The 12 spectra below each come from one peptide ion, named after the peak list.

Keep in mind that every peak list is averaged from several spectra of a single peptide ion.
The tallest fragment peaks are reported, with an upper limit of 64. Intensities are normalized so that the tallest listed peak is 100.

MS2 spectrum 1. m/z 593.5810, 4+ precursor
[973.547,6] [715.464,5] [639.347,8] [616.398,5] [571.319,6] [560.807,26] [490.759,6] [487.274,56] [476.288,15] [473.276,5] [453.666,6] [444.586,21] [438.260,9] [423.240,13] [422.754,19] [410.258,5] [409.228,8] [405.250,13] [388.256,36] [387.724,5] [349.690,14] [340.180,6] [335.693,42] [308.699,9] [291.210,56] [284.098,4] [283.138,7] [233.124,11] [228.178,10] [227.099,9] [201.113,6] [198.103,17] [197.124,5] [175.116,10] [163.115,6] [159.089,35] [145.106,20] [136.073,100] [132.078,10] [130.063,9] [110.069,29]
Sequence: [iTRAQ4plex]-K[iTRAQ4plex]AQVEEFYVITWNSPK[iTRAQ4plex]
Match confidence: fairly confident
Modified residues: an iTRAQ 4-plex tag on the N-terminus, an iTRAQ 4-plex tag on K1 and an iTRAQ 4-plex tag on K16
Matched intensity: 55%
Backbone bonds with an ion: 7 of 15
Order not shown by the fragments: K1-Q3, Y8-S14
Peak identities: imm. Y at 136.073, intact tag at 145.106, imm. W at 159.089, y1 at 291.210, b3^2 at 308.699, y2 at 388.256, b5^2 at 422.754, b6^2 at 487.274, b7^2 at 560.807, y4-H2O at 571.319, b3 at 616.398, b4 at 715.464, b6 at 973.547

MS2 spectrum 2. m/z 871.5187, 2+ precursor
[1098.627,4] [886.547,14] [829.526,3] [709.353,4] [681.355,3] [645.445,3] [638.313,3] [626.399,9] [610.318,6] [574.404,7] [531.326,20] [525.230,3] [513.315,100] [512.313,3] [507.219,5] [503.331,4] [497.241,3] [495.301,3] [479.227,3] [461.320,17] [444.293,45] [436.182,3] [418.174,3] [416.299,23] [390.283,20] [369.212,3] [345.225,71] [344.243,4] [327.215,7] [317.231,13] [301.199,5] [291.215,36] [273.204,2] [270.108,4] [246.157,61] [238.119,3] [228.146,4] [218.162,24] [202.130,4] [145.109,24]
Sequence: [iTRAQ4plex]-TVVSIPN[Deamidated]GPSALAVK[iTRAQ4plex]
Match confidence: confident
Modified residues: an iTRAQ 4-plex tag on the N-terminus, deamidation on N7 and an iTRAQ 4-plex tag on K15
Matched intensity: 90%
Backbone bonds with an ion: 12 of 14
Order not shown by the fragments: P6-N7, P9-S10
Peak identities: intact tag at 145.109, a1 at 218.162, b1 at 246.157, internal PN[Deamidated]G at 270.108, y1-H2O at 273.204, y1 at 291.215, a2 at 317.231, b2-H2O at 327.215, b2 at 345.225, internal PSAL at 369.212, y2 at 390.283, a3 at 416.299, b3 at 444.293, y3 at 461.320, a4 at 503.331, b4-H2O at 513.315, internal PN[Deamidated]GPSA at 525.230, b4 at 531.326, y4 at 574.404, b5-H2O at 626.399, y5 at 645.445, y7 at 829.526, y8 at 886.547, y10 at 1098.627

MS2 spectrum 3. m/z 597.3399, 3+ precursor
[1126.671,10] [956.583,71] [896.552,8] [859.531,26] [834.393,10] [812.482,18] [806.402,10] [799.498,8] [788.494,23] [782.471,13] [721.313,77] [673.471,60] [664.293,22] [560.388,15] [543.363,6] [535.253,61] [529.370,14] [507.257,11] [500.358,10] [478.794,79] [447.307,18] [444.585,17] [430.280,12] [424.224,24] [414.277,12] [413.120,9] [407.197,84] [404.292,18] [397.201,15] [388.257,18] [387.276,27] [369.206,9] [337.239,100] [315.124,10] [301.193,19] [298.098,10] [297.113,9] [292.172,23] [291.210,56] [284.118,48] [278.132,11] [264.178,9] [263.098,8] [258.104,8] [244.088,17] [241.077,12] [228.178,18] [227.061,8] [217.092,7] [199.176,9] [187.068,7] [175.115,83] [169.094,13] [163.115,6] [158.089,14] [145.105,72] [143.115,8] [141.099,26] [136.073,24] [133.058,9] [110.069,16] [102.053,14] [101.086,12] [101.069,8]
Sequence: [iTRAQ4plex]-FDQEGLPADLIK[iTRAQ4plex]R
Match confidence: confident
Modified residues: an iTRAQ 4-plex tag on the N-terminus and an iTRAQ 4-plex tag on K12
Matched intensity: 70%
Backbone bonds with an ion: 12 of 12
Order not shown by the fragments: none
Peak identities: imm. Q at 101.069, imm. E at 102.053, internal PA-CO at 141.099, intact tag at 145.105, y1-NH3 at 158.089, internal PA at 169.094, y1 at 175.115, internal EG at 187.068, internal DQ at 244.088, internal QE at 258.104, a1 at 264.178, internal PAD at 284.118, b1 at 292.172, internal QEG-H2O at 297.113, internal QEG at 315.124, y4^2 at 337.239, internal EGLP at 397.201, b2 at 407.197, y2 at 447.307, y7^2 at 478.794, a3 at 507.257, b3 at 535.253, y3-NH3 at 543.363, y3 at 560.388, b4 at 664.293, y4 at 673.471, b5 at 721.313, internal PADLIK[iTRAQ4plex] at 782.471, y5 at 788.494, a6 at 806.402, b6 at 834.393, y6 at 859.531, y7 at 956.583

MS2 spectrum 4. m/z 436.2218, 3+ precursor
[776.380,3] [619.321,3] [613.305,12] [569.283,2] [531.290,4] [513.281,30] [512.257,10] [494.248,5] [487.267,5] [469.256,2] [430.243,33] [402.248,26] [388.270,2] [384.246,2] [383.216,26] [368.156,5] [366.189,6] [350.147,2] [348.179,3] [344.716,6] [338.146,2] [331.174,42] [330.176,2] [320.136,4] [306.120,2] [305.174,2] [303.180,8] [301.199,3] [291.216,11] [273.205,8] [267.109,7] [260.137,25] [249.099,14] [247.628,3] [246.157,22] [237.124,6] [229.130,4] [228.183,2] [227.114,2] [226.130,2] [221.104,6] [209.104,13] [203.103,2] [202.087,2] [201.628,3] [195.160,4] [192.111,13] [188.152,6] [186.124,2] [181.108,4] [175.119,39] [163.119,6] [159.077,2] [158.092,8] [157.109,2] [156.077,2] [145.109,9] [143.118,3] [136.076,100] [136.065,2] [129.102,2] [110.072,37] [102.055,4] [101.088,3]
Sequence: [iTRAQ4plex]-DAVTYTEHAR
Match confidence: confident
Modified residues: an iTRAQ 4-plex tag on the N-terminus
Matched intensity: 83%
Backbone bonds with an ion: 9 of 9
Order not shown by the fragments: none
Peak identities: imm. E at 102.055, imm. H at 110.072, imm. Y at 136.076, intact tag at 145.109, y1-H2O at 157.109, y1-NH3 at 158.092, y1 at 175.119, internal HA-CO at 181.108, y3^2 at 192.111, internal HA at 209.104, y2-NH3 at 229.130, y2 at 246.157, y4-H2O^2 at 247.628, internal EH-H2O at 249.099, b1 at 260.137, internal EH at 267.109, a2 at 303.180, internal EHA-H2O at 320.136, b2 at 331.174, internal EHA at 338.146, internal TEH-H2O at 350.147, y3-NH3 at 366.189, internal TEH at 368.156, y3 at 383.216, a3 at 402.248, b3 at 430.243, y4-H2O at 494.248, y4 at 512.257, b4-H2O at 513.281, b4 at 531.290, y5 at 613.305

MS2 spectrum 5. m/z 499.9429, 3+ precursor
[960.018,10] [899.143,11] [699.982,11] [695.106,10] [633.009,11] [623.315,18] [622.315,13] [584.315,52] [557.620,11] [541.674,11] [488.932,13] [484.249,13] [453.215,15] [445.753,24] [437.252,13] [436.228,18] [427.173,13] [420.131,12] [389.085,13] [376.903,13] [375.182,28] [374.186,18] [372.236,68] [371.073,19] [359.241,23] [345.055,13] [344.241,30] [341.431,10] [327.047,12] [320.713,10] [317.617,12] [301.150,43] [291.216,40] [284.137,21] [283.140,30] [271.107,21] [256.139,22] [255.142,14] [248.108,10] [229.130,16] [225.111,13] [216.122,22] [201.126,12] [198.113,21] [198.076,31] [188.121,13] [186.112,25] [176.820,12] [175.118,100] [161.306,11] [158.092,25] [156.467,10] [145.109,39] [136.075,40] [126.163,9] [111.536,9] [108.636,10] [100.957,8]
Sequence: [iTRAQ4plex]-AGVPDLGAAQDLAR
Match confidence: fairly confident
Modified residues: an iTRAQ 4-plex tag on the N-terminus
Matched intensity: 30%
Backbone bonds with an ion: 4 of 13
Order not shown by the fragments: A1-V3, P4-D5, L6-D11, L12-A13
Peak identities: intact tag at 145.109, y1-NH3 at 158.092, y1 at 175.118, y2-NH3 at 229.130, a3 at 344.241, y3 at 359.241, b3 at 372.236, b5 at 584.315

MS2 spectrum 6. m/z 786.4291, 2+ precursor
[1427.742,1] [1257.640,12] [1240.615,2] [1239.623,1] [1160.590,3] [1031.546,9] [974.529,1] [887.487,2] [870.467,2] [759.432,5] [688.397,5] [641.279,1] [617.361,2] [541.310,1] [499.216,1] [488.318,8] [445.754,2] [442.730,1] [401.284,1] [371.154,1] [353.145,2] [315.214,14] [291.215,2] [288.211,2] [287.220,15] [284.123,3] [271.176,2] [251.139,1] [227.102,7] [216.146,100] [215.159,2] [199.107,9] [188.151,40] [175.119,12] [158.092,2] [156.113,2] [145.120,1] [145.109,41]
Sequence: [iTRAQ4plex]-AVPEGSQAAESLLR
Match confidence: confident
Modified residues: an iTRAQ 4-plex tag on the N-terminus
Matched intensity: 95%
Backbone bonds with an ion: 12 of 13
Order not shown by the fragments: none
Peak identities: intact tag at 145.109, y1-NH3 at 158.092, y1 at 175.119, a1 at 188.151, internal PE-CO at 199.107, b1 at 216.146, internal PE at 227.102, y2-NH3 at 271.176, internal PEG at 284.123, a2 at 287.220, b2 at 315.214, internal PEGS at 371.154, y3 at 401.284, y4 at 488.318, internal PEGSQ at 499.216, b4 at 541.310, y5 at 617.361, y6 at 688.397, y7 at 759.432, y8-NH3 at 870.467, y8 at 887.487, y9 at 974.529, y10 at 1031.546, y11 at 1160.590, y12-H2O at 1239.623, y12-NH3 at 1240.615, y12 at 1257.640

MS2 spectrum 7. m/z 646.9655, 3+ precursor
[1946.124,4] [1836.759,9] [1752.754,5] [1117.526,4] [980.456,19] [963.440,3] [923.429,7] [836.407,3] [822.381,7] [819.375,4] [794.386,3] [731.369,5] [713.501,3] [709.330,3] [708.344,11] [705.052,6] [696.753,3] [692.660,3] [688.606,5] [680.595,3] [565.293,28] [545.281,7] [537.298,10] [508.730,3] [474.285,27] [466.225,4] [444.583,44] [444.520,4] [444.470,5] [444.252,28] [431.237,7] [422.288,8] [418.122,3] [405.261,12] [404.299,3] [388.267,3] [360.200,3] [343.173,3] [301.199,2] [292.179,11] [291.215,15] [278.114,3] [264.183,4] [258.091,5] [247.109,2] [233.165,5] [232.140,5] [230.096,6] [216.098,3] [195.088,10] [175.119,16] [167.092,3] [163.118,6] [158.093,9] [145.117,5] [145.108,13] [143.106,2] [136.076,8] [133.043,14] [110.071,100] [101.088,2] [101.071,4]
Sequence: [iTRAQ4plex]-FLC[Carbamidomethyl]PC[Carbamidomethyl]HGSQYNAQGR
Match confidence: confident
Modified residues: an iTRAQ 4-plex tag on the N-terminus, carbamidomethylation on C3 and carbamidomethylation on C5
Matched intensity: 62%
Backbone bonds with an ion: 13 of 14
Order not shown by the fragments: P4-C5
Peak identities: imm. Q at 101.071, imm. H at 110.071, imm. C(cam) at 133.043, imm. Y at 136.076, intact tag at 145.108, y1-NH3 at 158.093, internal HG-CO at 167.092, y1 at 175.119, internal HG at 195.088, internal SQ at 216.098, internal C[Carbamidomethyl]P-CO at 230.096, y2 at 232.140, internal C[Carbamidomethyl]P at 258.091, a1 at 264.183, internal YN at 278.114, b1 at 292.179, y3-NH3 at 343.173, y3 at 360.200, b2 at 405.261, internal C[Carbamidomethyl]PC[Carbamidomethyl] at 418.122, y4 at 431.237, b7^2 at 508.730, a3 at 537.298, y5 at 545.281, b3 at 565.293, y6 at 708.344, a5 at 794.386, y7-NH3 at 819.375, b5 at 822.381, y7 at 836.407, y8 at 923.429, y9-NH3 at 963.440, y9 at 980.456, y10 at 1117.526

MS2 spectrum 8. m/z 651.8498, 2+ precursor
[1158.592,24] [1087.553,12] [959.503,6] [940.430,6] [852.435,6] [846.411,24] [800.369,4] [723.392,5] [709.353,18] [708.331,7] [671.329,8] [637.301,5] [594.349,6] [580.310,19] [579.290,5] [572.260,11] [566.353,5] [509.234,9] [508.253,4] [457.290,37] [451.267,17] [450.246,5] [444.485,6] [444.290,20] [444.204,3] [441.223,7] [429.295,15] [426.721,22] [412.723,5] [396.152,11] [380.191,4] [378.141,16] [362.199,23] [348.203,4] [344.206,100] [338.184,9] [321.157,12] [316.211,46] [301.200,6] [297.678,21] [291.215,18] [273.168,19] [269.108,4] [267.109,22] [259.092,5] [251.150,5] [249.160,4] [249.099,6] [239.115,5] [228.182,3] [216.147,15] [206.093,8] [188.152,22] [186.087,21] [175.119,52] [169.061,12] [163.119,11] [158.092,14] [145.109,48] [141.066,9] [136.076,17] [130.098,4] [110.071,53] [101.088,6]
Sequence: [iTRAQ4plex]-AGAIHEEIYR
Match confidence: confident
Modified residues: an iTRAQ 4-plex tag on the N-terminus
Matched intensity: 76%
Backbone bonds with an ion: 9 of 9
Order not shown by the fragments: none
Peak identities: imm. H at 110.071, imm. Y at 136.076, intact tag at 145.109, y1-NH3 at 158.092, y1 at 175.119, a1 at 188.152, b1 at 216.147, internal HE-CO at 239.115, internal HE-H2O at 249.099, internal IH at 251.150, internal EE at 259.092, internal HE at 267.109, b2 at 273.168, b5^2 at 297.678, a3 at 316.211, y2-NH3 at 321.157, y2 at 338.184, b3 at 344.206, b6^2 at 362.199, internal HEE-H2O at 378.141, internal IHE at 380.191, internal HEE at 396.152, b7^2 at 426.721, a4 at 429.295, y3 at 451.267, b4 at 457.290, internal IHEE at 509.234, a5 at 566.353, y4 at 580.310, b5 at 594.349, y5 at 709.353, b6 at 723.392, y6 at 846.411, b7 at 852.435, y7 at 959.503, y9 at 1087.553

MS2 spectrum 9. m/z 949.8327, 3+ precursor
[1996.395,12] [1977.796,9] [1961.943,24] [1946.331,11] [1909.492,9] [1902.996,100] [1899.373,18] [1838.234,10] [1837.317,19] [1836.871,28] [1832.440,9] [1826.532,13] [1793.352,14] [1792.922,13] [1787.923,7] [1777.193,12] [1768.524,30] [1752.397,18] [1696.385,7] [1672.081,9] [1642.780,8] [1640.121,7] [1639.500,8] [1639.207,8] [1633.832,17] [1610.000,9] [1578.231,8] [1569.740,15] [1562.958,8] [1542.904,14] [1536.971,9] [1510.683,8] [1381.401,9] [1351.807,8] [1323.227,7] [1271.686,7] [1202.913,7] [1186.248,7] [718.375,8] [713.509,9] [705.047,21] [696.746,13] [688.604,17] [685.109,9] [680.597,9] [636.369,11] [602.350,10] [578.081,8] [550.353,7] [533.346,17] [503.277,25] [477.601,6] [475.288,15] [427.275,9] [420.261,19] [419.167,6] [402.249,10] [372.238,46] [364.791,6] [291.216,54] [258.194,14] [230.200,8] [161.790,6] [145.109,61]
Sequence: [iTRAQ4plex]-INMVDLPLGATEDRVC[Carbamidomethyl]GTIDIEK[iTRAQ4plex]
Match confidence: fairly confident
Modified residues: an iTRAQ 4-plex tag on the N-terminus, carbamidomethylation on C16 and an iTRAQ 4-plex tag on K23
Matched intensity: 40%
Backbone bonds with an ion: 7 of 22
Order not shown by the fragments: D5-D20
Peak identities: intact tag at 145.109, a1 at 230.200, b1 at 258.194, y1 at 291.216, b2 at 372.238, y2-H2O at 402.249, y2 at 420.261, a3 at 475.288, b3 at 503.277, y3 at 533.346, b4 at 602.350, y16-H2O at 1902.996

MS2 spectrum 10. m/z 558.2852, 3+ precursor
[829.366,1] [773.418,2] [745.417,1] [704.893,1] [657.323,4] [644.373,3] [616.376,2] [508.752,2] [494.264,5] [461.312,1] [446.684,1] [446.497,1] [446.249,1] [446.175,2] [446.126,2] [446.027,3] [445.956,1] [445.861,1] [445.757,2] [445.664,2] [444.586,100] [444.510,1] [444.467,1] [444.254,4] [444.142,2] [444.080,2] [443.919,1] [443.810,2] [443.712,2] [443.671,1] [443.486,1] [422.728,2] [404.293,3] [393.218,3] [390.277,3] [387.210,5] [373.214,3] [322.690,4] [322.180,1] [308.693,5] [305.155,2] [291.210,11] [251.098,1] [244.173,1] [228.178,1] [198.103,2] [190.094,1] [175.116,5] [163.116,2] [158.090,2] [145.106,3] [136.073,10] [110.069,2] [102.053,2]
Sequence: [iTRAQ4plex]-RLTEEAGDYTAFR
Match confidence: confident
Modified residues: an iTRAQ 4-plex tag on the N-terminus
Matched intensity: 26%
Backbone bonds with an ion: 8 of 12
Order not shown by the fragments: R1-E4, G7-D8
Peak identities: imm. E at 102.053, imm. Y at 136.073, intact tag at 145.106, y1-NH3 at 158.090, y1 at 175.116, y2-NH3 at 305.155, y2 at 322.180, b4^2 at 322.690, b5^2 at 387.210, y3 at 393.218, b6^2 at 422.728, y4 at 494.264, b8^2 at 508.752, a4 at 616.376, b4 at 644.373, y5 at 657.323, a5 at 745.417, b5 at 773.418, y7 at 829.366

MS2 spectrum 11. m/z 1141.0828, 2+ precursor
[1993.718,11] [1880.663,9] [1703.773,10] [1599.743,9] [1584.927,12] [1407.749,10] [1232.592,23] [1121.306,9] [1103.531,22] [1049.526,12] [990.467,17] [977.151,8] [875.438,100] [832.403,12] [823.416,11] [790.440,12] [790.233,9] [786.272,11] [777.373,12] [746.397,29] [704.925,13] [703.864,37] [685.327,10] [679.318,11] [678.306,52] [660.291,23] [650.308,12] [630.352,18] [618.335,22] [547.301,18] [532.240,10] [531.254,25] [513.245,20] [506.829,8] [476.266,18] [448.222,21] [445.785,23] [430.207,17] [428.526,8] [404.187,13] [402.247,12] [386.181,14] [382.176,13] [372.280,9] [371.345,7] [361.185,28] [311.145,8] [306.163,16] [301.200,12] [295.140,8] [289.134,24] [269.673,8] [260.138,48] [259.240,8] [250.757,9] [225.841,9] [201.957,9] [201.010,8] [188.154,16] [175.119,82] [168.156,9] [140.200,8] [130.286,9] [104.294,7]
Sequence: [iTRAQ4plex]-DTSTEVK[iTRAQ4plex]ELDEQAAAVMR
Match confidence: confident
Modified residues: an iTRAQ 4-plex tag on the N-terminus and an iTRAQ 4-plex tag on K7
Matched intensity: 64%
Backbone bonds with an ion: 15 of 17
Order not shown by the fragments: T4-E5, A15-V16
Peak identities: y1 at 175.119, b1 at 260.138, y2-NH3 at 289.134, y2 at 306.163, b2 at 361.185, internal K[iTRAQ4plex]E at 402.247, b3-H2O at 430.207, b3 at 448.222, y4 at 476.266, b4-H2O at 531.254, y5 at 547.301, y6 at 618.335, internal EVK[iTRAQ4plex]E at 630.352, a5 at 650.308, b5-H2O at 660.291, b5 at 678.306, b5 13C at 679.318, b10^2 at 703.864, y7 at 746.397, b6 at 777.373, b12-H2O^2 at 823.416, b12^2 at 832.403, y8 at 875.438, y9 at 990.467, y10 at 1103.531, y11 at 1232.592

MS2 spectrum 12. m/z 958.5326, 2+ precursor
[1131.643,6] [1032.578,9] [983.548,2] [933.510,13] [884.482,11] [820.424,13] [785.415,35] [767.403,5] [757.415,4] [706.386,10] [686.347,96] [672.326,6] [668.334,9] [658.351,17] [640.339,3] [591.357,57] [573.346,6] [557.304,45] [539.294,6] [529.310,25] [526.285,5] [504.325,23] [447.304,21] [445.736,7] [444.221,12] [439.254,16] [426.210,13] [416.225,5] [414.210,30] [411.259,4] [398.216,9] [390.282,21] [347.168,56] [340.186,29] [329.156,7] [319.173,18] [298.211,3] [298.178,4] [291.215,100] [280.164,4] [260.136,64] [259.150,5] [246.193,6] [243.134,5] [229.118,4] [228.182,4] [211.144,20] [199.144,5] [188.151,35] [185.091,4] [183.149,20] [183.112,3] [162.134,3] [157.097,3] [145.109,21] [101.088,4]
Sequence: [iTRAQ4plex]-DSPLEVVVLNDSGGVK[iTRAQ4plex]
Match confidence: confident
Modified residues: an iTRAQ 4-plex tag on the N-terminus and an iTRAQ 4-plex tag on K16
Matched intensity: 87%
Backbone bonds with an ion: 15 of 15
Order not shown by the fragments: none
Peak identities: intact tag at 145.109, internal GV at 157.097, internal PL-CO at 183.149, internal SP at 185.091, internal VV at 199.144, internal PL at 211.144, internal EV at 229.118, internal LE at 243.134, b1 at 260.136, internal SPL-H2O at 280.164, y1 at 291.215, internal SPL at 298.178, internal VVV at 298.211, a2 at 319.173, b2-H2O at 329.156, internal PLE at 340.186, b2 at 347.168, y2 at 390.282, a3 at 416.225, b3-H2O at 426.210, internal PLEV at 439.254, b3 at 444.221, y3 at 447.304, y4 at 504.325, a4 at 529.310, b4-H2O at 539.294, b4 at 557.304, y5-H2O at 573.346, y5 at 591.357, a5 at 658.351, b5-H2O at 668.334, b5 at 686.347, y6 at 706.386, a6 at 757.415, b6-H2O at 767.403, b6 at 785.415, y7 at 820.424, b7 at 884.482, y8 at 933.510, b8 at 983.548, y9 at 1032.578, y10 at 1131.643

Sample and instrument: Species: Arabidopsis thaliana. Fragmentation type: HCD.